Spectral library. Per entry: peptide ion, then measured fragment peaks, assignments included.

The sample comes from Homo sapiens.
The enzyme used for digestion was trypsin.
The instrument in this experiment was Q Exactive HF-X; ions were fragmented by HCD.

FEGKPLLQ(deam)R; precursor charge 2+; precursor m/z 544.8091
pk 84.045 56 (imm(E-18))
pk 84.081 164 (imm(K-17))
pk 86.097 533 (imm(L/I))
pk 87.056 20
pk 101.072 51
pk 102.055 87 (imm(E))
pk 104.053 18
pk 110.072 47
pk 112.088 27 (imm(R-17))
pk 115.143 16
pk 120.081 504 (imm(F))
pk 129.102 999
pk 130.087 66
pk 133.061 17
pk 136.076 217
pk 141.102 31
pk 147.076 16
pk 147.113 97
pk 155.081 16
pk 157.133 300
pk 157.148 18
pk 166.086 16
pk 169.097 46
pk 171.113 22
pk 173.092 27
pk 173.128 21
pk 175.119 207 (y1)
pk 183.149 20 (internal PL-28)
pk 185.128 99
pk 185.165 140
pk 186.092 38
pk 186.123 777 (internal GK)
pk 187.108 20
pk 187.145 57
pk 198.122 20
pk 201.087 25
pk 201.124 30
pk 202.084 18
pk 211.144 24 (internal PL)
pk 213.159 50
pk 214.119 20
pk 215.139 25
pk 216.134 24
pk 221.092 29
pk 228.134 123
pk 234.145 68
pk 240.134 57
pk 241.680 17
pk 244.093 21
pk 249.123 443 (a2)
pk 260.196 20
pk 272.170 23
pk 277.118 234 (b2)
pk 292.041 27
pk 297.155 70
pk 299.172 33
pk 307.180 29
pk 313.703 43
pk 314.197 96 (y5^2+)
pk 315.163 45
pk 318.220 16
pk 325.151 45
pk 334.141 70 (b3)
pk 341.220 36
pk 347.229 16
pk 378.244 16 (y6^2+)
pk 388.254 16
pk 406.755 81 (y7^2+)
pk 417.248 23 (y3)
pk 444.226 38 (b4-18)
pk 461.778 23
pk 462.275 86 (y8-18^2+)
pk 471.275 72 (y8^2+)
pk 480.291 20
pk 505.295 20
pk 512.779 45
pk 526.800 40
pk 530.339 22 (y4)
pk 535.797 35 (precursor-18^2+)
pk 597.316 21
pk 610.362 30 (y5-17)
pk 623.347 24
pk 626.284 23
pk 626.400 329
pk 627.384 958 (y5)
pk 661.315 43
pk 688.364 21
pk 723.380 55
pk 723.889 60
pk 755.476 23 (y6)
pk 766.383 16
pk 774.394 20
pk 811.526 83
pk 812.500 335 (y7)
pk 831.474 45
pk 875.433 64
pk 888.518 16
pk 924.468 30
pk 941.550 33 (y8)
pk 1037.166 16
Probability correct: 98%